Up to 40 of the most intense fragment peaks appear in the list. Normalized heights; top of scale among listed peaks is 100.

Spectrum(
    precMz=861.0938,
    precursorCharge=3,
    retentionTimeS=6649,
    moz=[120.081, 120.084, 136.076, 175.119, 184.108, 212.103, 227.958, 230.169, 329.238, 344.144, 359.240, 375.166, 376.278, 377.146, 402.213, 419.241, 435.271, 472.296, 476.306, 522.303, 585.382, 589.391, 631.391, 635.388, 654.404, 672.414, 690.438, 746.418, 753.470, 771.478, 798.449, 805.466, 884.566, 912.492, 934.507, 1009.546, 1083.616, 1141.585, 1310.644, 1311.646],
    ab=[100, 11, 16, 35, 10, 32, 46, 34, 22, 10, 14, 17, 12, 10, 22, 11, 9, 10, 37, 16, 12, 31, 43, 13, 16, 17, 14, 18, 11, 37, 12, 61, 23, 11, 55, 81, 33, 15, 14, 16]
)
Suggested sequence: [TMT6plex]-VFITDEFNDMMPNYLSFIR 99%
Modifications: a TMT 6/10/11-plex tag on the N-terminus
Calculated monoisotopic mass: 2580.2596 Da
Mass error: +0.0 ppm
Cleavages seen: 14 of 18
Protein's organism: Drosophila melanogaster
Measured neutral mass: 2580.260 Da
Residues whose order the peaks leave open: F7-D9, F17-I18
Ion assignments:
y1	175.119
y3	435.271
y4	522.303
y5	635.388
y6	798.449
y7	912.492
y8	1009.546
b1	329.238
b2	476.306
b3	589.391
b4	690.438
b5	805.466
b6	934.507
b9	1310.644
internal PN-CO	184.108
internal PN	212.103
internal PNY	375.166
internal FND	377.146
immonium F	120.081
immonium Y	136.076
intact tag	230.169
b9 M+1	1311.646

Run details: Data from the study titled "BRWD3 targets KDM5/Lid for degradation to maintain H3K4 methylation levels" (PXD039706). Organism of origin: Drosophila melanogaster. The sample: material: embryos; time: 18-24 h after egg laying; extract: anti-HA immunoprecipitation; mixed conditions: BRWD3-HA IP and Oregon-R control IP, 3 replicates each. Digestion protease: trypsin. Peptides were fragmented with HCD and the spectra were recorded on Orbitrap Fusion.